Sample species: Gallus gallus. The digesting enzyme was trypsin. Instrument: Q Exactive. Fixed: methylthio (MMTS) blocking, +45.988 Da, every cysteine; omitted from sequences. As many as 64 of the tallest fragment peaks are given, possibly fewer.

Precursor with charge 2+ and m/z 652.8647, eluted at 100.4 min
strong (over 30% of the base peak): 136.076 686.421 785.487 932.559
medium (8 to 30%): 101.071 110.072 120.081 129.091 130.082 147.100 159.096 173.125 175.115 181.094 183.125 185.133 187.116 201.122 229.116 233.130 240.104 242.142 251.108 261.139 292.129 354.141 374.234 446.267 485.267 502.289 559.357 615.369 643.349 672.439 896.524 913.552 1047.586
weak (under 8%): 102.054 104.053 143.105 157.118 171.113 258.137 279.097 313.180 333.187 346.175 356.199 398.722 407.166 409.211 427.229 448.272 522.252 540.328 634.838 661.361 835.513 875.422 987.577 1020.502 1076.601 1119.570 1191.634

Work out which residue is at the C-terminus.
Lysine, K.

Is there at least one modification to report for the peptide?
None.

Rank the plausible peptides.
LDYQVALQNLK
Match confidence: almost certain
Alternatives: none

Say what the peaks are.
imm Q at 101.07, imm Y at 136.08, a2 at 201.12, b2 at 229.12, y3 at 374.23, int(ALQN) at 427.23, y4-NH3 at 485.27, y4 at 502.29, y5 at 615.37, y6 at 686.42, y7 at 785.49, y8-NH3 at 896.52, y8 at 913.55, y9 at 1076.60, y10 at 1191.63

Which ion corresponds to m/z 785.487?
The peak at m/z 785.487 is assigned to y7, which represents the last 7 residues (VALQNLK), charge 1+.

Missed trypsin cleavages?
Count: 0.